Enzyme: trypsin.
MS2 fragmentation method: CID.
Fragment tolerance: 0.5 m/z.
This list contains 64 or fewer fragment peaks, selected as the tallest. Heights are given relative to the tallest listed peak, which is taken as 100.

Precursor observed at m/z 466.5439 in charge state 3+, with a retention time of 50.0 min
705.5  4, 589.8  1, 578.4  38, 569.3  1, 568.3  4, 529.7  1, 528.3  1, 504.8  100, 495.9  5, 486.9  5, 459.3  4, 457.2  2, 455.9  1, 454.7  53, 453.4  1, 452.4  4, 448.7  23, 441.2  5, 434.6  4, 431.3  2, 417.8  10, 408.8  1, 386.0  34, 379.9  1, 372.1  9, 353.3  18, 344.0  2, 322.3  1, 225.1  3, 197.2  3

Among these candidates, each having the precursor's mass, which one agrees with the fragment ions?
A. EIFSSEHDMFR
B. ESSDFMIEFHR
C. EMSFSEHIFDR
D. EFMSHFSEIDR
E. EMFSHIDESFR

A

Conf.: confident, 99%
Assignments: {"353.3": "y5(2+)", "372.1": "b3-18", "386.0": "y9(3+)", "417.8": "y6(2+)", "452.4": "y7-18(2+)", "459.3": "b4-18", "495.9": "y8-18(2+)", "504.8": "y8(2+)", "568.3": "y4", "569.3": "y4 13C", "578.4": "y9(2+)", "705.5": "y5"}